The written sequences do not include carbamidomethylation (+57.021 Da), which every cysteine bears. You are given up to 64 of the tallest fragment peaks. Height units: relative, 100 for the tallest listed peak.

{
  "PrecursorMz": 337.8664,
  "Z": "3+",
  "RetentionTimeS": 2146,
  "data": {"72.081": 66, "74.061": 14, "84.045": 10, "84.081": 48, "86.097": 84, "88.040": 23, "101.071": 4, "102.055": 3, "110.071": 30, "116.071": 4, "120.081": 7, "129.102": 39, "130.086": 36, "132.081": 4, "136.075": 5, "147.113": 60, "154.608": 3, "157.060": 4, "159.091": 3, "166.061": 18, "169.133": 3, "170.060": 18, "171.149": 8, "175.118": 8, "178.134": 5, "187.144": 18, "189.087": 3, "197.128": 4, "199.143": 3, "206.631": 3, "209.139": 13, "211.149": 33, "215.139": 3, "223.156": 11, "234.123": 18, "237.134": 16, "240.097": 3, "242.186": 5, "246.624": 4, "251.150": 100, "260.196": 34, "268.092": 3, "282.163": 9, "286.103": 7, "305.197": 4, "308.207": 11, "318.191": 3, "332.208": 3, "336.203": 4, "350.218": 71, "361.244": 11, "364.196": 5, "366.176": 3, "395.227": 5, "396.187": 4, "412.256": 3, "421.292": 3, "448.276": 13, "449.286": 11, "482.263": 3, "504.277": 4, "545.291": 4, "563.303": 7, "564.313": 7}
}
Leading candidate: LHVVDSTIK
ID confidence: high
Next best: -
Formula: C45H78N12O14
Precursor error: +1.3 ppm
Intensity explained: 77%
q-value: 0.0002
Source protein: TBCB (MEDL_68727, A0A8S3VQ39)
Precursor neutral mass: 1010.577 Da
Residues the ladder does not order: L1-H2
Assignments:
- 72.081: V immonium
- 74.061: y1²⁺
- 84.081: K-NH3 immonium
- 86.097: L/I immonium
- 88.040: D immonium
- 110.071: H immonium
- 129.102: y1-H2O
- 130.086: y1-NH3
- 147.113: y1
- 171.149: int(VV-CO)
- 187.144: int(TI-CO)
- 189.087: int(ST)
- 197.128: int(TI-H2O)
- 199.143: int(VV)
- 209.139: int(HV-CO)
- 215.139: int(TI)
- 223.156: a2
- 237.134: int(HV)
- 242.186: y2-H2O
- 251.150: b2
- 260.196: y2
- 332.208: b3-H2O
- 336.203: int(HVV)
- 350.218: b3
- 361.244: y3
- 421.292: a4
- 448.276: y4
- 449.286: b4
- 545.291: y5-H2O
- 563.303: y5
- 564.313: b5

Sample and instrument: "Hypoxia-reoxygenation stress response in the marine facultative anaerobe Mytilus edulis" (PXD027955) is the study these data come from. Sample species: Mytilus edulis. The sample: material: digestive gland mitochondria; extract: phosphoprotein enrichment; treatment: normoxic control. For digestion, trypsin was used. Measured on Q Exactive.